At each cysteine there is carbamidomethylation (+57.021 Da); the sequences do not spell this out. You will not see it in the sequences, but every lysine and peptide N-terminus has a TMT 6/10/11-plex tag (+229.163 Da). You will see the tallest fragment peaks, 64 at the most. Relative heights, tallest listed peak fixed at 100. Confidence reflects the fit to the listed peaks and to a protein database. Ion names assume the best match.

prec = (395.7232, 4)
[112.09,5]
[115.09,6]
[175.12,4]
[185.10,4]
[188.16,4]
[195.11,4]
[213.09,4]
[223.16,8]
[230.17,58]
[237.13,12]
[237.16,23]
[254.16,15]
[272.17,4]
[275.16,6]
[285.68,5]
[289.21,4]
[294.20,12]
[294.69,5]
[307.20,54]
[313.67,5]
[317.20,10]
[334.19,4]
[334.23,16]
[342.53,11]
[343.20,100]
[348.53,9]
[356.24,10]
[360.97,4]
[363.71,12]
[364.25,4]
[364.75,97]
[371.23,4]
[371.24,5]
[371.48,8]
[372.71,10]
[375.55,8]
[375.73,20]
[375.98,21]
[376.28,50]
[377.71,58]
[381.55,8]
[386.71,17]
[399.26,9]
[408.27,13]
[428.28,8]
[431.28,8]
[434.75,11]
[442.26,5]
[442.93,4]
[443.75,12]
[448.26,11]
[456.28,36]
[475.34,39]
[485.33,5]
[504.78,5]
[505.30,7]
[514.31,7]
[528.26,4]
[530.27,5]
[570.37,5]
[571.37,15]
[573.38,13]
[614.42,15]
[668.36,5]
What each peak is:
y1 +K	376.28
y2 +V	475.34
y4^2 +PR	364.75
b1 +S	317.20
b2^2 +R	237.16
b3^2 +P	285.68
b4^2 +D	343.20
y3-17	614.42
y4-17^2	356.24
y5-98^2	399.26
y7-98^2	505.30
b2-17	456.28
b4-17	668.36
b4-18^2	334.19
b5-98^2	377.71
a1	289.21
precursor-98^4	371.23
internal PD	213.09
internal RP	254.16
immonium R-17	112.09
intact tag	230.17
Proposed sequence: SRPDS[+79.9663]PRVK
Confidence: 99%
Alternative assignments: nothing close
Modifications: phosphorylation on S5; Share of listed intensity explained: 58%; Bonds covered: 7 of 8; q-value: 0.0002; Residues whose order the peaks leave open: P6-R7

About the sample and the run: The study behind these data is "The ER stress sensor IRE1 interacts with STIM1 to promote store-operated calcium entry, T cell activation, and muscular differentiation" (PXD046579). Sample from Mus musculus. The sample: strain: mouse embryonic fibroblasts; material: cells; medium: 25 mM glucose medium; extract: Fe-NTA phosphopeptide enrichment; mixed genotypes: IRE1 knockout and IRE1 knockout with IRE1-HA re-expression. Digestion was done with trypsin. Instrument = Orbitrap Fusion Lumos; fragmentation = HCD.